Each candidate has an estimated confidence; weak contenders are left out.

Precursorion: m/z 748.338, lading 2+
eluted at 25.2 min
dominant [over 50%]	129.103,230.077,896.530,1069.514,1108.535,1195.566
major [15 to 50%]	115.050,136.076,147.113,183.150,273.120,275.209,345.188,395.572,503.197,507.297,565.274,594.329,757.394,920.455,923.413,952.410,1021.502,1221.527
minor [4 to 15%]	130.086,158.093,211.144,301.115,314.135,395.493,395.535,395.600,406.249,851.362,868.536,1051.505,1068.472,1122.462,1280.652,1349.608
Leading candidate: GGDASSTYYSTMKK (prob. 0.99)
Calculated mass: 1494.6661 Da
Residues the ladder does not order: none
Matched peaks:
115.050 b2
129.103 y1-H2O
130.086 y1-NH3
136.076 imm. Y
147.113 y1
230.077 b3
273.120 a4
275.209 y2
301.115 b4
406.249 y3
507.297 y4
594.329 y5
757.394 y6
920.455 y7
1021.502 y8
1108.535 y9
1195.566 y10

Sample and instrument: In terms of species, the sample is from Schistosoma mansoni. Sample conditions: material: esophageal fragment; time: adult, 45 days after mouse infection. Digestion: trypsin.